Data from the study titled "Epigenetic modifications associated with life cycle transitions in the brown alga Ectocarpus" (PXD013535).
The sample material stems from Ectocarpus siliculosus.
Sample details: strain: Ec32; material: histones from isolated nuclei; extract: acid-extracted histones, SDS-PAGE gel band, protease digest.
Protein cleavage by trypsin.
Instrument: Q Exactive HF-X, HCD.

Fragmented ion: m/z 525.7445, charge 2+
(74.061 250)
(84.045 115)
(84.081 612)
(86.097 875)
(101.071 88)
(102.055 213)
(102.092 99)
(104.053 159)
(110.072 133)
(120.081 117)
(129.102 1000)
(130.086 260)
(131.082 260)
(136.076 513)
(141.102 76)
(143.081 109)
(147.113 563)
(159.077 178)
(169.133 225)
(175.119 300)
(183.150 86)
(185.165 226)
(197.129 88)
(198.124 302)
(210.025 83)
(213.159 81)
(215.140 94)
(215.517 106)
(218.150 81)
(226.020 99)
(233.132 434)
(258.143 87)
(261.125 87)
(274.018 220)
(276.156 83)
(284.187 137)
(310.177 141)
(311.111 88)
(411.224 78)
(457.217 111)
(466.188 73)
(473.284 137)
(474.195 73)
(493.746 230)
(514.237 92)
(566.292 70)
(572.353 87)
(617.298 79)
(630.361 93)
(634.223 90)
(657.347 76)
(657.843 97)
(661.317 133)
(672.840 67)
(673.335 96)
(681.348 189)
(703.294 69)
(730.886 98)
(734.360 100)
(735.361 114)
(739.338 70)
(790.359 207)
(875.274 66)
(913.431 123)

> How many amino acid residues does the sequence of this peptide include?
A total of 8 residues.

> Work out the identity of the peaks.
  74.06 immonium T
  84.05 immonium E-18
  84.08 immonium K-17
  86.10 immonium L/I
  102.06 immonium E
  104.05 immonium M
  129.10 y1-18
  130.09 y1-17
  136.08 immonium Y
  147.11 y1
  197.13 b2-64
  233.13 a2
  261.13 b2
  310.18 y2
  411.22 y3
  493.75 precursor-64^2
  661.32 y5
  790.36 y6

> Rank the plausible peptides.
M[+15.9949]LESYTYK (firm)